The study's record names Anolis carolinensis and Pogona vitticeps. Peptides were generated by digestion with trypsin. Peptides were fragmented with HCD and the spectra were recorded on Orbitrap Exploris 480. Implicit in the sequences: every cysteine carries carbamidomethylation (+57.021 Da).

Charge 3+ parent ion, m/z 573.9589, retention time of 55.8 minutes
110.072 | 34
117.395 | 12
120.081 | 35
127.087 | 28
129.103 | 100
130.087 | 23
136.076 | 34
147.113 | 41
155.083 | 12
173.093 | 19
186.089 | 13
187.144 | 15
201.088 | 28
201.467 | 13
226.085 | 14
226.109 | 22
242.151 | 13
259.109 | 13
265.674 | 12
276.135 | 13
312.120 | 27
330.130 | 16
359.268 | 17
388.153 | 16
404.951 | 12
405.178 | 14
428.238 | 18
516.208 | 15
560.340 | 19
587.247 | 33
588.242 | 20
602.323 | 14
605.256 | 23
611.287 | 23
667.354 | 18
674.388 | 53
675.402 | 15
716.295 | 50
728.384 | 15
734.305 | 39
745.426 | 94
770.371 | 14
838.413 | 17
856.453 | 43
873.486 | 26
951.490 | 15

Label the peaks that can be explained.
147.113 y1 +K, 359.268 y3 +LV, 560.340 y5 +SN, 674.388 y6 +N, 745.426 y7 +A, 873.486 y8 +Q, 276.135 b2 +QF, 405.178 b3 +E, 605.256 b5 +EA, 734.305 b6 +E, 129.103 y1-18, 130.087 y1-17, 856.453 y8-17, 428.238 y8-18^2+, 259.109 b2-17, 388.153 b3-17, 516.208 b4-18, 587.247 b5-18, 588.242 b5-17, 716.295 b6-18, 173.093 int(EA-28), 186.089 int(AN), 201.088 int(EA), 242.151 int(LQ), 312.120 int(EEA-18), 330.130 int(EEA), 120.081 imm. F

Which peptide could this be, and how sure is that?
QFEEAELQANSNLVK
Confidence: 99%

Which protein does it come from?
LOW QUALITY PROTEIN: myosin-7B (MYH7B, A0ABM5G4M9, Pogona vitticeps), residues 1894 to 1908.

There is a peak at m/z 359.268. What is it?
mz=359.268; ion=y3; description=the last 3 residues (LVK), charge 1+